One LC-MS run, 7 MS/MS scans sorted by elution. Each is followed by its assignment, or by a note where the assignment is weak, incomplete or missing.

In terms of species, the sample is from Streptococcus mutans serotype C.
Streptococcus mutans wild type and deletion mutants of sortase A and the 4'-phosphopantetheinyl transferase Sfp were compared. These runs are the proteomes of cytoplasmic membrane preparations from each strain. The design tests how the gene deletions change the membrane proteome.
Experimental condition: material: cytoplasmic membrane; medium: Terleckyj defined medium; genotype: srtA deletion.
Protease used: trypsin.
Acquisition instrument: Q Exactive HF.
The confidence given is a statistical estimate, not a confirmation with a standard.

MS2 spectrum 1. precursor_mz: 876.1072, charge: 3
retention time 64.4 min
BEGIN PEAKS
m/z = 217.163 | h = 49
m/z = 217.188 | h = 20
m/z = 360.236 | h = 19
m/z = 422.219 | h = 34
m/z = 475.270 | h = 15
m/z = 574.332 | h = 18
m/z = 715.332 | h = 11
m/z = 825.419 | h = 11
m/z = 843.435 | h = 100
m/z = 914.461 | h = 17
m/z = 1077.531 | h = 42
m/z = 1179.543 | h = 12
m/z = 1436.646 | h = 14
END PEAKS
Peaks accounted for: 360.236 (y(3) +GRK), 475.270 (y(4) +N[Deamidated]), 574.332 (y(5) +V), 843.435 (y(8) +PGD), 422.219 (y(8)^2+), 914.461 (y(9) +A), 1077.531 (y(10) +Y), 1179.543 (b(10)), 825.419 (y(8)-H2O)
Match: IKVDDYQETSISGIYAPGDVN[Deamidated]GRK - 85%
Monoisotopic mass: 2625.2922 Da
Bond coverage: 7 of 23
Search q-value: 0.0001
Order not fixed by the main ion series: I1-S10, I11-I14, P17-D19, G22-K24

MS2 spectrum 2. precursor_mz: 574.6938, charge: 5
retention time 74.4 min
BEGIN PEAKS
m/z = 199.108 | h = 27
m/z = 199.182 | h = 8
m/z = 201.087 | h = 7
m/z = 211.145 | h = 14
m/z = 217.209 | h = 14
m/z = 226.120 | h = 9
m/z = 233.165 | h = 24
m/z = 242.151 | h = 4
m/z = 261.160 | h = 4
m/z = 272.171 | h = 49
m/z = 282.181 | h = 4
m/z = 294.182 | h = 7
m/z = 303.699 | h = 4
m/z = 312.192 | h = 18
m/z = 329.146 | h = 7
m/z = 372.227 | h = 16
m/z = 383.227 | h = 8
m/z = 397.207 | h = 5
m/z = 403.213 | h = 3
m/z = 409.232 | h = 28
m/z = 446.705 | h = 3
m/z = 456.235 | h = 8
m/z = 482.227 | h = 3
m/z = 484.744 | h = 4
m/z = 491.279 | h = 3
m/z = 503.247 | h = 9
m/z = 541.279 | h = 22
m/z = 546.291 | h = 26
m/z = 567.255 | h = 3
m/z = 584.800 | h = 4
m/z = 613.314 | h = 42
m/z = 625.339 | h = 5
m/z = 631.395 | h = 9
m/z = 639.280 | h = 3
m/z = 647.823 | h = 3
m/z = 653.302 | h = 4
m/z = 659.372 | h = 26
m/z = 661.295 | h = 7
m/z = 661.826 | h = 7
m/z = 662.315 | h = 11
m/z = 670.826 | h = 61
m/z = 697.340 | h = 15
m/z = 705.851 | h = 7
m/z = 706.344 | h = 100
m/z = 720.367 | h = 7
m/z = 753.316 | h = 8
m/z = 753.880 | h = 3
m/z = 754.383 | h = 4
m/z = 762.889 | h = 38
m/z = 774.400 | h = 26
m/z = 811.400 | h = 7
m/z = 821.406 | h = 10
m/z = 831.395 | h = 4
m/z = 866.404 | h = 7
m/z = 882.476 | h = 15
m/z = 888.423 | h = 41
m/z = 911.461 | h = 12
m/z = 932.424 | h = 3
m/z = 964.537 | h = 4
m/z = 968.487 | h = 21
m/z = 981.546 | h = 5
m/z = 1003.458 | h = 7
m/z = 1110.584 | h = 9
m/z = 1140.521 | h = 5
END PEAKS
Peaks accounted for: nothing assigned
Match: no peptide assigned

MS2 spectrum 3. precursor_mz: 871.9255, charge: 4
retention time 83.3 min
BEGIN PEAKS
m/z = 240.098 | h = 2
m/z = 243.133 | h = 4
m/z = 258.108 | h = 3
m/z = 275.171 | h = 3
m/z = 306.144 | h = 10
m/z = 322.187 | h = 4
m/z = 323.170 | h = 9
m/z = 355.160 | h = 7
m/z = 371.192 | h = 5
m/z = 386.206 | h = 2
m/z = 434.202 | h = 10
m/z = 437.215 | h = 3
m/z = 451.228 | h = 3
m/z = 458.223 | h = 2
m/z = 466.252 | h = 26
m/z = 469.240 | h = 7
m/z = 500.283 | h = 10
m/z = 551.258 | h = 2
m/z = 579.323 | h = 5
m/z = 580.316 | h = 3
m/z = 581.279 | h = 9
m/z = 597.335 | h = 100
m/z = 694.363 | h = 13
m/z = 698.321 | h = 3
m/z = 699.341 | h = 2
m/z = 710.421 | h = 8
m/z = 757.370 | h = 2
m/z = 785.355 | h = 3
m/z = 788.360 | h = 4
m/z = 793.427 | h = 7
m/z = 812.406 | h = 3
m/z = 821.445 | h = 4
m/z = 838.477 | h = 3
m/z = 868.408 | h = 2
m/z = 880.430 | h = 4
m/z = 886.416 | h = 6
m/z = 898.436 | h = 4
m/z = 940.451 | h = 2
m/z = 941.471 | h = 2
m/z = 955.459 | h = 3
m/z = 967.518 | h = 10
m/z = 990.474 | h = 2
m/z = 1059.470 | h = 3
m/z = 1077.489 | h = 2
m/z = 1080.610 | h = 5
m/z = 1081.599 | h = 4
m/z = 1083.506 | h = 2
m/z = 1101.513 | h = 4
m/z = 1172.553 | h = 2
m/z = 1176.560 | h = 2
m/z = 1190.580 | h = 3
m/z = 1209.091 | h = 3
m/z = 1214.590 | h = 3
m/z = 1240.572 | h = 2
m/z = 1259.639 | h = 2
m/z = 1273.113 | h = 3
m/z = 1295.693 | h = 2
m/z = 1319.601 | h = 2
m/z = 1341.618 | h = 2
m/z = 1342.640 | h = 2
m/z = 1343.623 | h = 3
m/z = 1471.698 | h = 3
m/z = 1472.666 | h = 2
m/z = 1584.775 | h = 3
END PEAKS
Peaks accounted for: 466.252 (y(4)), 581.279 (y(5) +D), 694.363 (y(6) +L), 793.427 (y(7) +V), 940.451 (y(8) +M[Oxidation]), 1240.572 (y(11) +GDQ), 1341.618 (y(12) +T), 788.360 (y(14)^2+ +AY), 322.187 (b(3) +ALH), 437.215 (b(4) +D), 551.258 (b(5) +N), 698.321 (b(6) +F), 785.355 (b(7) +S), 898.436 (b(8) +I), 955.459 (y(17)-NH3^2+), 880.430 (b(8)-H2O)
Match: ALHDNFSIKEGLMTTIHAYTGDQM[Oxidation]VLDGPHR isolated at M+1 - 85%
Monoisotopic mass: 3482.6711 Da
Bond coverage: 14 of 30
Order not fixed by the main ion series: A1-H3, K9-H17, A18-Y19, G21-Q23, G28-R31

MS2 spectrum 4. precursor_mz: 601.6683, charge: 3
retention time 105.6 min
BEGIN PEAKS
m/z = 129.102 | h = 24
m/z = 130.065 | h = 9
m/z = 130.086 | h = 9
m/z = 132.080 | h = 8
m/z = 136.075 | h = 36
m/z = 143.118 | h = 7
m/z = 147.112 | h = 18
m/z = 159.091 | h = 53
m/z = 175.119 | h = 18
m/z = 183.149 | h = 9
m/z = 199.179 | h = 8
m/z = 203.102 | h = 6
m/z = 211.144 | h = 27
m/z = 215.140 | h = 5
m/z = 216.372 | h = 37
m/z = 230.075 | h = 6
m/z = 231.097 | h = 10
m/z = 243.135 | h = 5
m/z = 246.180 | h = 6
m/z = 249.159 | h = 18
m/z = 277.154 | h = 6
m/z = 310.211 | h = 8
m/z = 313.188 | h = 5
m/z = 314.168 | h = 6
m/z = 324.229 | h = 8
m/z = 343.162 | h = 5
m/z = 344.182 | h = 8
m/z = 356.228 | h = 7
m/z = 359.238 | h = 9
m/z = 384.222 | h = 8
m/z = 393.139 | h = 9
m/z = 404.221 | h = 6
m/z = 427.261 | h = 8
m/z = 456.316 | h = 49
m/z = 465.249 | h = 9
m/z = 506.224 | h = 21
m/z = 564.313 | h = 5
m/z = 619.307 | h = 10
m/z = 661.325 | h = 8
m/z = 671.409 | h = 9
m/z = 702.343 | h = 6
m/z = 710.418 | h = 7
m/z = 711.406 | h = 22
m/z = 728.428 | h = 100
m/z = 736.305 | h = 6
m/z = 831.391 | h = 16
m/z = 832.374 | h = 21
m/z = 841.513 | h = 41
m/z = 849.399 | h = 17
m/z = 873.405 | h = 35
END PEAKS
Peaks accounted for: 147.112 (y(1) +K), 246.180 (y(2) +V), 456.316 (y(4) +PI), 671.409 (y(6) +NT), 728.428 (y(7) +G), 841.513 (y(8) +I), 277.154 (b(2) +IY), 506.224 (b(4) +NN[Deamidated]), 619.307 (b(5) +I), 849.399 (b(7) +TE), 129.102 (y(1)-H2O), 130.086 (y(1)-NH3), 710.418 (y(7)-H2O), 711.406 (y(7)-NH3), 702.343 (b(6)-H2O), 831.391 (b(7)-H2O), 832.374 (b(7)-NH3), 249.159 (a(2)), 183.149 (int PI-CO), 203.102 (int TE-CO), 211.144 (int PI), 215.140 (int IT), 230.075 (int NN[Deamidated]), 231.097 (int TE), 243.135 (int EL), 310.211 (int PIV), 343.162 (int NN[Deamidated]I), 344.182 (int ITE), 393.139 (int YNN[Deamidated]), 136.075 (imm Y)
Match: IYNN[Deamidated]ITELIGNTPIVK - 50%; or IYN[Deamidated]NITELIGNTPIVK - 45%

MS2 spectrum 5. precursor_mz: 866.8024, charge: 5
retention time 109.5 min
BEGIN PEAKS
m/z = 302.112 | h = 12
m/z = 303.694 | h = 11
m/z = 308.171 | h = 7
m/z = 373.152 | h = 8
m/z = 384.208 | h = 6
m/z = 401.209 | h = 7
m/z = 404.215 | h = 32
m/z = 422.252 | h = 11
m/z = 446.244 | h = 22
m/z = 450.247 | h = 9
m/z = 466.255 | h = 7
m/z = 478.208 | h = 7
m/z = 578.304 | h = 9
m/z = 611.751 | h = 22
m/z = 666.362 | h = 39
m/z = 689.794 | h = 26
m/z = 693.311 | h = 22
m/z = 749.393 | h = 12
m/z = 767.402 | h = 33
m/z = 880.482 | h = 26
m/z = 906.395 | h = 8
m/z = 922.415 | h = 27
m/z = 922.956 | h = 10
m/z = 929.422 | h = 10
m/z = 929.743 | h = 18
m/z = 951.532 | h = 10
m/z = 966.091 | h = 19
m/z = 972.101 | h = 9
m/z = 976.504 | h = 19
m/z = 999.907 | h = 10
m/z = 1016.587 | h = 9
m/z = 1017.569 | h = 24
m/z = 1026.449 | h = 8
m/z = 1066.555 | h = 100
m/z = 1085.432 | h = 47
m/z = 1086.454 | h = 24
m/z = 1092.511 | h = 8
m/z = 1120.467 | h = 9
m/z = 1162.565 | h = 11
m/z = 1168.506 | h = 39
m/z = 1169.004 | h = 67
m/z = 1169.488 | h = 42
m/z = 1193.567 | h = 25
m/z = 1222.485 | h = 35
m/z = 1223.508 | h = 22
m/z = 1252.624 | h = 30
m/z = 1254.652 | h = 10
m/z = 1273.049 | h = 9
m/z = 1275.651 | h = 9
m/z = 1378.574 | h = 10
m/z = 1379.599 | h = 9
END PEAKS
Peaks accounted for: 404.215 (y(4)), 693.311 (y(7) +SSD), 1085.432 (y(10) +YND), 1222.485 (y(11) +H), 611.751 (y(11)^2+), 1378.574 (y(13) +GV), 689.794 (y(13)^2+), 1168.506 (y(21)^2+), 666.362 (b(5)), 767.402 (b(6) +T), 384.208 (b(6)^2+), 880.482 (b(7) +I), 951.532 (b(8) +A), 1066.555 (b(9) +D), 1252.624 (b(10) +W), 749.393 (b(6)-H2O), 302.112 (int DW), 308.171 (int VAH), 373.152 (int ADW), 478.208 (int WYQ), 1169.004 (y(21)^2+ M+1)
Match: KYQFVTIADWYQAAVAHPEIWTESDGVHYNDSSDEGAK isolated at M+2 - 85%
Monoisotopic mass: 4326.9770 Da
Bond coverage: 12 of 37
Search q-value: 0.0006
Order not fixed by the main ion series: K1-V5, Y11-H17, P18-D25, G26-V27, Y29-D31, S32-D34, E35-K38

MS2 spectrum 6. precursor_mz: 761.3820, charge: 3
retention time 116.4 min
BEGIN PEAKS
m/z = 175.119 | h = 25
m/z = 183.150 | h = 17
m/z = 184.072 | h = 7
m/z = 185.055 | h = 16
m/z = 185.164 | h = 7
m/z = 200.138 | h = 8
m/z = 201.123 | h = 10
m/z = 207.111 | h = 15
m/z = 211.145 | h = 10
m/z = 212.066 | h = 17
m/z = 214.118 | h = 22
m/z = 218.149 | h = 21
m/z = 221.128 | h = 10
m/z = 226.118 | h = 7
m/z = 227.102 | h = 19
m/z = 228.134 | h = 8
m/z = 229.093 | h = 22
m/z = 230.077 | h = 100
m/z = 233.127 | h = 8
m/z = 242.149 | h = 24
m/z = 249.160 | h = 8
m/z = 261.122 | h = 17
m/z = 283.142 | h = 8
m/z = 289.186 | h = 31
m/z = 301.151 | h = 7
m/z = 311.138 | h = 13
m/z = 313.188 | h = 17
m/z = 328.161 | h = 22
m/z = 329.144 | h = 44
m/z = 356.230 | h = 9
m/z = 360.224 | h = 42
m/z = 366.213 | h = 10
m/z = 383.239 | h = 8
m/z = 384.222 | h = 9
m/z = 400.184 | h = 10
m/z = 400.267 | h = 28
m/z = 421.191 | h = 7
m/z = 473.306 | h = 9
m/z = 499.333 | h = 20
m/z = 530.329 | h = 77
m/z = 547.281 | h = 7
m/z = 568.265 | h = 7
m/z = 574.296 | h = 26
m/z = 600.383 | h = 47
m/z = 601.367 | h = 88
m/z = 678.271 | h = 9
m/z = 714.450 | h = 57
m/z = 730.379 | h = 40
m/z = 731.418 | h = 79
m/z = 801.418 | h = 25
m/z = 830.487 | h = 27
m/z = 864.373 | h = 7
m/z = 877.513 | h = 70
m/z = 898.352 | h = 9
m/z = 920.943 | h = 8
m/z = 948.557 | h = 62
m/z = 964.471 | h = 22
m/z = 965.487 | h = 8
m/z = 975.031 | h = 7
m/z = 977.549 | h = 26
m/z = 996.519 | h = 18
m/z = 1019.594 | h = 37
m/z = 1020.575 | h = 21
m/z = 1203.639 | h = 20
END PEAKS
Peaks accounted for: 218.149 (y(2) +AK), 289.186 (y(3) +A), 360.224 (y(4) +A), 473.306 (y(5) +I), 530.329 (y(6) +G), 601.367 (y(7) +A), 714.450 (y(8) +L), 877.513 (y(9) +Y), 948.557 (y(10) +A), 1019.594 (y(11) +A), 230.077 (b(2) +N[Deamidated]N), 329.144 (b(3) +V), 400.184 (b(4) +A), 200.138 (y(2)-H2O), 201.123 (y(2)-NH3), 212.066 (b(2)-H2O), 311.138 (b(3)-H2O), 301.151 (a(3)), 214.118 (int NV), 242.149 (int LAG), 313.188 (int AGIA)
Match: N[Deamidated]NVASVTFADNEAAYLAGIAAAK - 45%; or NN[Deamidated]VASVTFADNEAAYLAGIAAAK - 40%; or NNVASVTFADN[Deamidated]EAAYLAGIAAAK - 5%

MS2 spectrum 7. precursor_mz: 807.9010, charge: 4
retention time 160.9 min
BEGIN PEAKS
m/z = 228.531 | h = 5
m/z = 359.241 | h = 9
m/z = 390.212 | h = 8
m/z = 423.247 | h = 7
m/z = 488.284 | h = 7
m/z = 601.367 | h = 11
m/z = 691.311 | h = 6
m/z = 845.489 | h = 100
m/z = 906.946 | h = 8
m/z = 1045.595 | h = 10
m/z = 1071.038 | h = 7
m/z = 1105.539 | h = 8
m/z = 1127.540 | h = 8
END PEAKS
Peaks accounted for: 845.489 (y(7)), 423.247 (y(7)^2+)
Match: TWQHLHQESQPPLNENELNSIKSLNDR isolated at M+1 - 30%